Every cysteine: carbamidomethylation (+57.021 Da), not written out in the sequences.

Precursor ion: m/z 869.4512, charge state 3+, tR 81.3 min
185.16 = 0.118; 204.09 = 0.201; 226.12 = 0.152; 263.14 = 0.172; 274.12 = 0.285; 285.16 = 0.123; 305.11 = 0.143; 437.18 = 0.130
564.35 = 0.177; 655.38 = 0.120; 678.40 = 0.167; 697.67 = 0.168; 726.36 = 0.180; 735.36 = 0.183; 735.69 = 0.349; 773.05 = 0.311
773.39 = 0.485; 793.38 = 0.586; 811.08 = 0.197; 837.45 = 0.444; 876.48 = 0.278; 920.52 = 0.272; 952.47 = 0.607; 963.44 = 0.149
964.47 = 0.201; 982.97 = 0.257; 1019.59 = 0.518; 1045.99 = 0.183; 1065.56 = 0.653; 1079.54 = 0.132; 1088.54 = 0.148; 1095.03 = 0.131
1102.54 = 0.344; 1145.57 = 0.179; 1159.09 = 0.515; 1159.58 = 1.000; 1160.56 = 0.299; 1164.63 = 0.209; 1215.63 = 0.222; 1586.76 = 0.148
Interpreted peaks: y4 at 564.35, y7 +GTD at 837.45, y8 +D at 952.47, y9 +I at 1065.56, y10 +V at 1164.63, b3-H2O at 226.12, int VNA at 285.16
Sequence: ATAYALQDQPVVNAVIDGTDILYR
Chance of being right: 60%
Not ruled out: nothing close

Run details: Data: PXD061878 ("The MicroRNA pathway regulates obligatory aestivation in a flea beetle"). The specimen is from Psylliodes chrysocephalus. The sample: material: whole body, adult females (pool of 4). Peptides were generated by digestion with trypsin. Precursors were fragmented using HCD; instrument: Q Exactive.